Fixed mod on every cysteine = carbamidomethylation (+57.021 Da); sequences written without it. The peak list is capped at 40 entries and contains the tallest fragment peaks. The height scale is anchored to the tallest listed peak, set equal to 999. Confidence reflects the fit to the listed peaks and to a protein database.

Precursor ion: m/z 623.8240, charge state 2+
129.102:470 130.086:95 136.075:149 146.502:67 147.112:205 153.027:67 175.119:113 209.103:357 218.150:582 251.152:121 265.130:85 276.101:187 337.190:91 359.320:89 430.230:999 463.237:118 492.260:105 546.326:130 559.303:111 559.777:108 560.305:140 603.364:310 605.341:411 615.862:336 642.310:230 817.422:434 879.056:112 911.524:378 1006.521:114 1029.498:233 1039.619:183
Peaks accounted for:
* 147.112 = y1
* 218.150 = y2
* 430.230 = y4
* 642.310 = y6
* 559.777 = y10++
* 492.260 = b4
* 605.341 = b5
* 817.422 = b7
* 1029.498 = b9
* 129.102 = y1-H2O
* 130.086 = y1-NH3
* 337.190 = b3-H2O
* 251.152 = HI internal
Putative IDs:
#1 KPEHIPDPDAK (near certain)
Modifications: none; Formula: C55H87N15O18; Explained intensity: 57%; Cleavages seen: 6 of 10; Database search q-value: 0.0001; Protein's organism: Homo sapiens; Neutral mass: 1245.633 Da; Residues whose order the peaks leave open: P2-H4, P6-D7, P8-D9

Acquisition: Species of origin: Homo sapiens. The sample: material: retinal pigment epithelium, organelle-enriched fraction; clinical group: no AMD (Minnesota Grading System stage 1). Cleavage enzyme: trypsin. Tandem mass spectra were obtained on Orbitrap Fusion Lumos.